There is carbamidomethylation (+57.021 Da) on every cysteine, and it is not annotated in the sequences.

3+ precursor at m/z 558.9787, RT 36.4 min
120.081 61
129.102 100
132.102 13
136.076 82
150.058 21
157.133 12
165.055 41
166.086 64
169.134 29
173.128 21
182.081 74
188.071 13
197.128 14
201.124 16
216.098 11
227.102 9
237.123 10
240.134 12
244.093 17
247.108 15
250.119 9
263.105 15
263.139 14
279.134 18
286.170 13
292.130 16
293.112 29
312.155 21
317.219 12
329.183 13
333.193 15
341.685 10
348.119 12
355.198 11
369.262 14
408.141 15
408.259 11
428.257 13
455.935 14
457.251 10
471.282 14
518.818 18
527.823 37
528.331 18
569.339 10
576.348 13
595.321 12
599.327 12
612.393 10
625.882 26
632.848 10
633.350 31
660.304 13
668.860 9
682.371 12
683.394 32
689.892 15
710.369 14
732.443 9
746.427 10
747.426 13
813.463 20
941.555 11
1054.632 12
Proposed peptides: {"GRKDAATIKLPVDQY": "99%"}
Chemical formula: C74H123N21O23
Theoretical neutral mass: 1673.9101 Da
Bonds covered: 9 of 14
Observed mass: 1673.914 Da
Residues whose order the peaks leave open: G1-D4, T7-I8
Assignments:
mz,ion
182.081,y1
457.251,b4
599.327,b6
813.463,b8
941.555,b9
471.282,b9++
1054.632,b10
527.823,b10++
576.348,b11++
625.882,b12++
683.394,b13++
747.426,b14++
292.130,y2-H2O
293.112,y2-NH3
408.141,y3-NH3
682.371,b7-H2O
341.685,b7-H2O++
518.818,b10-H2O++
312.155,int PVD
136.076,imm(Y)

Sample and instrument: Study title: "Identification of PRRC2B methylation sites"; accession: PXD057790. The sample was obtained from Homo sapiens. Experimental condition: strain: HEK 293T; extract: chymotrypsin digest. Cleaved with chymotrypsin. Note that the data were acquired on Q Exactive with HCD fragmentation.